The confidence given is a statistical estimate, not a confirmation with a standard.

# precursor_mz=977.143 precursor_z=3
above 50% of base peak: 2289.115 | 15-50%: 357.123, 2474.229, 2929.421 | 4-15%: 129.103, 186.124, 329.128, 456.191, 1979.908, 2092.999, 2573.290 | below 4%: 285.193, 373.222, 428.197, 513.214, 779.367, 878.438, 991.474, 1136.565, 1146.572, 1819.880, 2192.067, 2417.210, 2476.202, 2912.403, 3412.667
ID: C[Carbamidomethyl]N[Ammonia-loss]VVGKPVIC[Carbamidomethyl]ATQMLESMTSNPRPTR
P(correct): 0.40
Assignments: y3 at 373.222, y10 at 1146.572, y16 at 1819.880, y17 at 1979.908, y18 at 2092.999, y19 at 2192.067, y20 at 2289.115, y21 at 2417.210, y22 at 2474.229, y23 at 2573.290, b3 at 357.123, b4 at 456.191, b5 at 513.214, a3 at 329.128, a4 at 428.197, prec at 2929.421, int GK at 186.124, int VGK at 285.193

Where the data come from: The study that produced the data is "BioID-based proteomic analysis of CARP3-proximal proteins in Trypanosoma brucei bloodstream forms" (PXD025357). In terms of species, the sample is from Trypanosoma brucei. Experimental condition: material: cells; time: bloodstream form. The sample was digested using trypsin. Which instrument? Q Exactive. Fragment m/z values are singly charged equivalents where a charge could be assigned, and as recorded otherwise.